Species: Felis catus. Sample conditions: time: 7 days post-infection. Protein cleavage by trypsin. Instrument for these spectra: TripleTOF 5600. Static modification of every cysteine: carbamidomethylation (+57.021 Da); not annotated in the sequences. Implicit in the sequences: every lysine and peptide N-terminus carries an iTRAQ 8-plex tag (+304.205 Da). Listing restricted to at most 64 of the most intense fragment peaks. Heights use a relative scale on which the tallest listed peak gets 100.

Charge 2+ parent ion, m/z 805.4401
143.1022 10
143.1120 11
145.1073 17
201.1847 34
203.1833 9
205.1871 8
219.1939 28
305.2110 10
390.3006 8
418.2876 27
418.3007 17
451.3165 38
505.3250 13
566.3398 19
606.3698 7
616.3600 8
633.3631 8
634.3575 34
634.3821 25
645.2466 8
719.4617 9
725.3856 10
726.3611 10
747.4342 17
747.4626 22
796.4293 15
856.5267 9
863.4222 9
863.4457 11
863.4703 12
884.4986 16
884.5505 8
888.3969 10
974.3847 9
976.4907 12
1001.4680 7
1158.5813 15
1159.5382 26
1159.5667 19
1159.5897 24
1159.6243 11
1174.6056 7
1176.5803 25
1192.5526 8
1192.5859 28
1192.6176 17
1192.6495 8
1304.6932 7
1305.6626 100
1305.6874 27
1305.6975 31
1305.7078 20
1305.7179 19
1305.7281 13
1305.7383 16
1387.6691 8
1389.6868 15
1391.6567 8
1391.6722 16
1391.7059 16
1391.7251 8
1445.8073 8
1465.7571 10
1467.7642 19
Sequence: LSELHCDK 99%
PTMs: only the fixed ones
Theoretical neutral mass: 1608.8755 Da
Precursor mass error: -6.1 ppm
Intensity explained: 26%
Bonds covered: 7 of 7
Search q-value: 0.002
Neutral mass: 1608.866 Da
Annotation: 451.3165: y1, 1192.5859: y7, 634.3821: b3, 747.4626: b4, 566.3398: y2, 1159.5667: b7, 418.3007: b1, 884.4986: b5, 796.4293: precursor-H2O++, 505.3250: b2, 863.4457: y4, 305.2110: tag ion, 719.4617: a4, 390.3006: a1, 616.3600: b3-H2O, 1174.6056: y7-H2O, 606.3698: a3